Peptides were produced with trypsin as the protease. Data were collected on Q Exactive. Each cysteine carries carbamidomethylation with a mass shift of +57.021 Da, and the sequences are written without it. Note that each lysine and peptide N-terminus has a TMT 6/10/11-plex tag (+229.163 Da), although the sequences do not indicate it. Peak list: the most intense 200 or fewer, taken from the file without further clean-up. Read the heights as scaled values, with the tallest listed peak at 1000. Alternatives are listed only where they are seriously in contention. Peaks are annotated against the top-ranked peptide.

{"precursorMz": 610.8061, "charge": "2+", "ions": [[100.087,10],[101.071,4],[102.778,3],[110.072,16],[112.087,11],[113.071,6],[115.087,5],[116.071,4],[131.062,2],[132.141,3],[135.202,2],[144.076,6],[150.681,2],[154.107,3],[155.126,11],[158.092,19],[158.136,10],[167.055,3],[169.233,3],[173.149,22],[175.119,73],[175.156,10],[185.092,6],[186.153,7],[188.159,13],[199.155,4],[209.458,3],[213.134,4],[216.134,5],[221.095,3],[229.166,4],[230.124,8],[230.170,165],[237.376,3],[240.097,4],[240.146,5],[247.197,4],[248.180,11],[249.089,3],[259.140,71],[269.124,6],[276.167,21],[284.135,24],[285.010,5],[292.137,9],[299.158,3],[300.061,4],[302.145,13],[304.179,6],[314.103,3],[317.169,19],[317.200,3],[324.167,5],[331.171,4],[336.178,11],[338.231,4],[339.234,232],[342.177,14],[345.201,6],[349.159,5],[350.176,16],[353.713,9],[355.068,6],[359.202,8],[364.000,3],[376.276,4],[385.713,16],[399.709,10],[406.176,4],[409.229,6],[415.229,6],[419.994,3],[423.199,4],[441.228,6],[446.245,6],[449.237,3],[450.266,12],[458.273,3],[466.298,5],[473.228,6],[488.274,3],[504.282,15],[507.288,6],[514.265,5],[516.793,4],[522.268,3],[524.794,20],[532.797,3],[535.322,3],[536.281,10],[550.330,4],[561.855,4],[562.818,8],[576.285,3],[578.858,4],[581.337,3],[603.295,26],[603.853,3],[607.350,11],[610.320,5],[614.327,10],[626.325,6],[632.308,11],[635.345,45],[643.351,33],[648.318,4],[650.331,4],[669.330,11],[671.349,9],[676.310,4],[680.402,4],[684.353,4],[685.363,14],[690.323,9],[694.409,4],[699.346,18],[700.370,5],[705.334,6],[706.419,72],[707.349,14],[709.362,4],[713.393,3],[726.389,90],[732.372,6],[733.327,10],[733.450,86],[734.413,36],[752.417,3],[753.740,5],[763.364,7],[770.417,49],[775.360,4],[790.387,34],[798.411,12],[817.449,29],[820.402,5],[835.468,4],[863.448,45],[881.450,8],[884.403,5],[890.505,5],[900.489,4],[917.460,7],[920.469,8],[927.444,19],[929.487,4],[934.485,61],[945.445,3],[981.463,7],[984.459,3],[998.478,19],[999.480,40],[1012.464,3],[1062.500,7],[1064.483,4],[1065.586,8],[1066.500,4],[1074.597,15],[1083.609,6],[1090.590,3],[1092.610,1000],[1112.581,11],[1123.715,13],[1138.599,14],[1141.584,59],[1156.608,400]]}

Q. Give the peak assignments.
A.
mz,ion
175.119,y1+ +R
276.167,y2+ +T
423.199,y3+ +M(+15.99)
522.268,y4+ +V
650.331,y5+ +Q
707.349,y6+ +G
514.265,b2+ +HM(+15.99)
699.346,b4+ +GQ
350.176,b4++
798.411,b5+ +V
399.709,b5++
945.445,b6+ +M(+15.99)
473.228,b6++
158.092,y1-NH3+
259.140,y2-NH3+
359.202,y3-CH4SO+
406.176,y3-NH3+
458.273,y4-CH4SO+
643.351,y6-CH4SO+
690.323,y6-NH3+
790.387,y7-CH4SO+
450.266,b2-CH4SO+
507.288,b3-CH4SO+
635.345,b4-CH4SO+
734.413,b5-CH4SO+
881.450,b6-CH4SO+
927.444,b6-H2O+
339.234,a1+
671.349,a4+
770.417,a5+
101.071,imm. Q
110.072,imm. H
112.087,imm. R-NH3
230.170,cleaved tag

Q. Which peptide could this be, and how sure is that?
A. HM(+15.99)GQVM(+15.99)TR
Certainty: firm

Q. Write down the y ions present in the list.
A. y1, y2, y3, y4, y5 and y6.

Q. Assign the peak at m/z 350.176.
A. m/z 350.176 represents b4++, namely the first 4 residues (HMGQ), charge 2+.

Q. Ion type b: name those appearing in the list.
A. b2, b4, b5 and b6.